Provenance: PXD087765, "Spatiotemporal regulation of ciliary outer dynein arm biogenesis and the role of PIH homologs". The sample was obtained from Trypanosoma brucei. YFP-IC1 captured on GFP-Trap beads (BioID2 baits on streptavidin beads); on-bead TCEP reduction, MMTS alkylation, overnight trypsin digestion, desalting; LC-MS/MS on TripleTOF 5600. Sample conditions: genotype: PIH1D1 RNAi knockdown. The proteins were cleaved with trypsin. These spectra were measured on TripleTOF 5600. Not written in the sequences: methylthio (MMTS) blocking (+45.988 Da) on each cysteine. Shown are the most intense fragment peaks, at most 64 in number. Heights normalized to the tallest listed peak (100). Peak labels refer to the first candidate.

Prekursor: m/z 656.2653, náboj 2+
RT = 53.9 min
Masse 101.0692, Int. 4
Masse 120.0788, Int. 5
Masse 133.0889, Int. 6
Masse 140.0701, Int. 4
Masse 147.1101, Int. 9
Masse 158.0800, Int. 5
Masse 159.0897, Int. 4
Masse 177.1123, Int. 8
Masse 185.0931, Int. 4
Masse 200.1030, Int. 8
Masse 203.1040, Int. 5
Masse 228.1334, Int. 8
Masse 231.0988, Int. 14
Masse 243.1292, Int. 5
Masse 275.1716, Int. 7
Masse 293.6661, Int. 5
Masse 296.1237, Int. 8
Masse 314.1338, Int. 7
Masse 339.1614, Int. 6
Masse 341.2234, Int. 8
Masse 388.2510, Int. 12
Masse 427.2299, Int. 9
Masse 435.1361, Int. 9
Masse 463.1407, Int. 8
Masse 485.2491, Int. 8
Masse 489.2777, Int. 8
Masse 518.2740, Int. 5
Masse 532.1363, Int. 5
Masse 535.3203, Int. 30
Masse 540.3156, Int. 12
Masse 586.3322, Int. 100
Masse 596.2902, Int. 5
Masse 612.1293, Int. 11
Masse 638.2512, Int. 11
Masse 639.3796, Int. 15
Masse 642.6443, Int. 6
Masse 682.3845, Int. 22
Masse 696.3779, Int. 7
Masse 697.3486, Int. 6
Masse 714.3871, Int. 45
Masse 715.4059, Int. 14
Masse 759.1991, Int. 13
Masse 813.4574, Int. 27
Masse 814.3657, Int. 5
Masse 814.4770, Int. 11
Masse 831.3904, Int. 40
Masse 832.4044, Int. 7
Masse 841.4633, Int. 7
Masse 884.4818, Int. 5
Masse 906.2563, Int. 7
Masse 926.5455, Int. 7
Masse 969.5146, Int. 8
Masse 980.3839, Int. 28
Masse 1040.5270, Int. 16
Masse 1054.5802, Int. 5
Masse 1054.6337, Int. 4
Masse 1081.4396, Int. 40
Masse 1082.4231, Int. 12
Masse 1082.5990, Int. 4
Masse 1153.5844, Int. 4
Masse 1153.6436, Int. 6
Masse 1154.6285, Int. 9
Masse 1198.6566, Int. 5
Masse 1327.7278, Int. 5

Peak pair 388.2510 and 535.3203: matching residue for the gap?
Observed 147.0693, residue mass 147.0684, matched to phenylalanine (F).

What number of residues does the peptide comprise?
10 residues.

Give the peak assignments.
147.1101 (y_1+), 275.1716 (y_2+), 388.2510 (y_3+), 535.3203 (y_4+), 682.3845 (y_5+), 831.3904 (y_6+), 980.3839 (y_7+), 1081.4396 (y_8+), 231.0988 (b_2+), 814.3657 (y_6-NH3+), 314.1338 (b_3-H2O+), 463.1407 (b_4-H2O+), 612.1293 (b_5-H2O+), 759.1991 (b_6-H2O+), 906.2563 (b_7-H2O+), 203.1040 (a_2+), 101.0692 (imm. Q), 120.0788 (imm. F), 832.4044 (y_6+ isotope)

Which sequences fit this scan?
ETTCCFFLQK 0.99

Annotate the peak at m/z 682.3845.
For m/z 682.3845, the assignment is y_5+: the last 5 residues (FFLQK), charge 1+.

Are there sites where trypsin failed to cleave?
Zero missed sites.